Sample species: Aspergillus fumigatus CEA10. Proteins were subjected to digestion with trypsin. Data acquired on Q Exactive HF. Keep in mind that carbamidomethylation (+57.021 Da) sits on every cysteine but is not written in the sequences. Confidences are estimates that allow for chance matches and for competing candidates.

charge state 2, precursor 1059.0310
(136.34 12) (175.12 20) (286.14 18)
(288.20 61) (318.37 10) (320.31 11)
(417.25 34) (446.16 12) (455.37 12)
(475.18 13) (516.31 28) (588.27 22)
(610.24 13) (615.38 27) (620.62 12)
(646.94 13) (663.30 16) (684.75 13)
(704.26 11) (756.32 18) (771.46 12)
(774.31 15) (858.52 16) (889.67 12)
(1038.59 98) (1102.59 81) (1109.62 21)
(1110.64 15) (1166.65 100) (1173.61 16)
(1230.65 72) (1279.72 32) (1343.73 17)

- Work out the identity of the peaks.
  [(175.12, "y1 +R"), (288.20, "y2 +I"), (417.25, "y3 +E"), (516.31, "y4 +V"), (615.38, "y5 +V"), (771.46, "y7 +GV"), (1102.59, "y10 +PM[Oxidation]S"), (1230.65, "y12 +GA"), (1343.73, "y13 +I"), (1038.59, "y10-CH4SO"), (1166.65, "y12-CH4SO"), (756.32, "b8-H2O"), (286.14, "int DIG")]

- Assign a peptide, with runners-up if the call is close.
  1. ADIGDSSQIGAPM[Oxidation]SGVVVEIR: 99%